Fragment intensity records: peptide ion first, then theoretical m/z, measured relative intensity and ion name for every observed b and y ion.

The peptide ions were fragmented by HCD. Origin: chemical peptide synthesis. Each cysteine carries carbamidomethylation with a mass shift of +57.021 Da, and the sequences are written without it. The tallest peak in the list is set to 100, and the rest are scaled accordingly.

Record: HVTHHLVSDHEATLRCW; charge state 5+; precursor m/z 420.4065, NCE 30
205.10 10 y1
237.13 63 b2
238.12 4 b4(2+)
306.65 86 b5(2+)
338.18 22 b3
342.84 25 b9(3+)
358.17 2 y8(3+)
363.20 50 b6(2+)
365.13 9 y2
368.18 2 y5(2+)
388.53 39 b10(3+)
412.73 19 b7(2+)
431.54 50 b11(3+)
455.22 26 b12(3+)
456.25 6 b8(2+)
475.24 78 b4
488.90 4 b13(3+)
496.24 5 y12(3+)
513.76 100 b9(2+)
521.23 47 y3
526.60 10 b14(3+)
536.75 3 y8(2+)
582.29 15 b10(2+)
612.30 16 b5
634.31 11 y4
646.81 3 b11(2+)
682.33 3 b12(2+)
725.38 3 b6
735.36 4 y5
806.40 10 y6
824.45 3 b7
1026.51 7 b9

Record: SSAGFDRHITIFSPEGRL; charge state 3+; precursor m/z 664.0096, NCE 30
132.10 22 y1
175.07 16 b2
286.16 23 y5(2+)
303.13 4 b4
329.68 4 y6(2+)
345.22 21 y3
429.70 48 b8(2+)
474.27 5 y4
486.24 37 b9(2+)
536.76 87 b10(2+)
571.32 71 y5
593.30 28 b11(2+)
658.35 100 y6
666.84 15 b12(2+)
710.35 9 b13(2+)
713.40 10 y12(2+)
721.33 8 b7
770.92 12 y13(2+)
805.42 100 y7
844.45 14 y14(2+)
858.39 48 b8
872.96 42 y15(2+)
908.48 34 y16(2+)
918.50 38 y8
951.99 6 y17(2+)
971.47 11 b9
1019.55 55 y9
1072.52 7 b10
1185.60 4 b11

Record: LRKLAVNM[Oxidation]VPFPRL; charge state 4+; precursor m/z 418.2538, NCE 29
132.10 2 y1
193.13 2 y3(2+)
256.19 2 b4(2+)
265.84 1 b7(3+)
270.19 2 b2
288.20 1 y2
291.71 1 b5(2+)
314.86 11 b8(3+)
315.19 10 y5(2+)
341.24 2 b6(2+)
385.26 49 y3
398.26 27 b7(2+)
471.78 31 b8(2+)
511.37 1 b4
521.32 12 b9(2+)
532.32 11 y4
569.84 1 b10(2+)
582.41 2 b5
629.38 100 y5
681.48 2 b6
795.52 1 b7
942.56 1 b8

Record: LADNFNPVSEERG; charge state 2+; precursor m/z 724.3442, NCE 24
185.13 11 b2
232.14 5 y2
300.16 8 b3
361.18 9 y3
387.19 2 y7(2+)
414.20 9 b4
444.21 2 y8(2+)
490.23 9 y4
517.75 1 y9(2+)
561.27 16 b5
574.77 1 y10(2+)
577.26 28 y5
632.28 6 y11(2+)
667.80 4 y12(2+)
675.31 17 b6
676.33 8 y6
686.83 3 b12(2+)
772.36 1 b7
773.38 100 y7
871.43 4 b8
887.42 44 y8
958.46 1 b9
1034.49 12 y9
1087.51 1 b10
1148.53 6 y10
1216.55 1 b11
1263.56 10 y11
1334.60 2 y12

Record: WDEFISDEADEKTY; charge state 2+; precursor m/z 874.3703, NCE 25
182.08 9 y1
283.13 32 y2
302.11 47 b2
411.22 25 y3
431.16 62 b3
540.27 19 y4
578.22 44 b4
585.76 1 y10(2+)
655.29 16 y5
659.30 1 y11(2+)
691.31 28 b5
723.82 3 y12(2+)
726.33 16 y6
733.31 1 b12(2+)
778.34 5 b6
783.83 13 b13(2+)
855.37 14 y7
893.37 4 b7
970.40 18 y8
1022.41 5 b8
1057.43 100 y9
1093.45 3 b9
1170.52 39 y10
1208.47 5 b10
1317.58 22 y11
1337.52 4 b11
1446.63 16 y12
1465.61 5 b12
1561.65 10 y13
1566.66 1 b13

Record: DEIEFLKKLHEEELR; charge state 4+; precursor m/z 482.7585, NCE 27
175.12 1 y1
245.08 17 b2
288.20 4 y2
338.17 1 y5(2+)
351.86 1 y8(3+)
358.16 1 b3
394.56 1 y9(3+)
406.70 2 y6(2+)
417.25 1 y3
432.25 1 y10(3+)
461.58 1 b11(3+)
463.24 2 y7(2+)
481.28 12 y11(3+)
487.20 1 b4
524.29 28 y12(3+)
527.29 3 y8(2+)
546.29 2 y4
561.99 100 y13(3+)
591.34 5 y9(2+)
605.00 5 y14(3+)
627.35 1 b10(2+)
647.88 4 y10(2+)
675.33 2 y5
721.41 10 y11(2+)
785.93 4 y12(2+)
812.39 1 y6
925.47 1 y7
1053.57 1 y8

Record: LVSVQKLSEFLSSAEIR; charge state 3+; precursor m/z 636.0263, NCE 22
175.12 2 y1
213.16 32 b2
288.20 4 y2
300.19 3 b3
331.68 3 y6(2+)
388.22 5 y7(2+)
399.26 1 b4
417.25 6 y3
461.75 4 y8(2+)
488.28 11 y4
492.79 5 b9(2+)
527.32 2 b5
566.32 15 b10(2+)
575.31 19 y5
622.87 16 b11(2+)
626.33 2 y11(2+)
655.41 1 b6
662.35 60 y6
666.38 7 b12(2+)
690.38 3 y12(2+)
709.90 2 b13(2+)
754.41 7 y13(2+)
768.50 2 b7
775.43 12 y7
803.94 5 y14(2+)
809.94 3 b15(2+)
847.46 100 y15(2+)
855.53 1 b8
896.99 7 y16(2+)
922.50 4 y8
984.57 6 b9
1131.64 8 b10
1138.57 2 y10
1244.72 2 b11